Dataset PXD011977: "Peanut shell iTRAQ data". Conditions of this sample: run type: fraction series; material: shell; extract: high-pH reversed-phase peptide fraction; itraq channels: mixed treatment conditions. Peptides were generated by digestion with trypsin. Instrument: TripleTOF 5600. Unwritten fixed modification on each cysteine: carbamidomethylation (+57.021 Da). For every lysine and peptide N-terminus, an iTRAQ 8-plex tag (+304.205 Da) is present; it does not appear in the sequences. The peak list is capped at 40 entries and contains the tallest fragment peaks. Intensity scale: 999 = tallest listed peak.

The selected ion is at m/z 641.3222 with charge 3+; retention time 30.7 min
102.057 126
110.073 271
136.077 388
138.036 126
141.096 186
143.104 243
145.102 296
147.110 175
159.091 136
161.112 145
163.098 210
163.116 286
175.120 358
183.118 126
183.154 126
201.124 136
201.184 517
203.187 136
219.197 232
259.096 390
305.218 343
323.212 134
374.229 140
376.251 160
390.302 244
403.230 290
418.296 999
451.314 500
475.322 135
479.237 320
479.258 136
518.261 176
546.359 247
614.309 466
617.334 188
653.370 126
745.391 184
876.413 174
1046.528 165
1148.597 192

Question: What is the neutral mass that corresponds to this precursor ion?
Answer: From (m/z − 1.00728) × 3 we get 1920.945 Da.

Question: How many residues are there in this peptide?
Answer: 14 residues in total.

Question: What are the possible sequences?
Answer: IPLSESDMQVDLDR
ID confidence: firm, 99%

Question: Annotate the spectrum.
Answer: 418.30 is b1 | 175.12 is y1 | 403.23 is y3 | 390.30 is a1 | 617.33 is y5 | 745.39 is y6 | 518.26 is y4 | 876.41 is y7 | 102.06 is immonium E

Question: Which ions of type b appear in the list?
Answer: b1.

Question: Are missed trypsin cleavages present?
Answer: None.